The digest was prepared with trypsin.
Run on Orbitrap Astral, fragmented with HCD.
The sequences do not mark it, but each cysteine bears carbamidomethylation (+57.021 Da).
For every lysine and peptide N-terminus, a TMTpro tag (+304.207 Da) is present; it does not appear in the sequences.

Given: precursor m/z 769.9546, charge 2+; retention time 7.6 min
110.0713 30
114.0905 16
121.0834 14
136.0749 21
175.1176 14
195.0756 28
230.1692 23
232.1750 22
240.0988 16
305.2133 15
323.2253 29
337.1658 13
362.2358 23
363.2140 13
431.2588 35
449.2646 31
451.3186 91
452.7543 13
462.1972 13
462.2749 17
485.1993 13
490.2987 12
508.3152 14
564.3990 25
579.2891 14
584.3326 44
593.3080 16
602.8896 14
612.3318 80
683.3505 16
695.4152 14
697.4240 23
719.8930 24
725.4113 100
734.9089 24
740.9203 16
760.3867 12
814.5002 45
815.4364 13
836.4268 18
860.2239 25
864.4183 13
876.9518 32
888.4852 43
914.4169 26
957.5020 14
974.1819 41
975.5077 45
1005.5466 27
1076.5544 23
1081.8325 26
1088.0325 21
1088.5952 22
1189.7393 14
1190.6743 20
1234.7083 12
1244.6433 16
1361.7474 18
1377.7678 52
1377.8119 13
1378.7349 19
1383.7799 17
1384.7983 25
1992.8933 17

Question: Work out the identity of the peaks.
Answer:
y1	451.32
y2	564.40
y4	814.50
b1	362.24
b2	449.26
b3	612.33
b4	725.41
b5	888.49
b6	975.51
b7	1088.60
b2-H2O	431.26
b6-H2O	957.50
a3	584.33
a4	697.42
Imm-Y	136.07
intact tag	305.21

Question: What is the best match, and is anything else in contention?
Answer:
- GSYLYSLK [99%]

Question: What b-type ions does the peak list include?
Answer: b1, b2, b3, b4, b5, b6 and b7.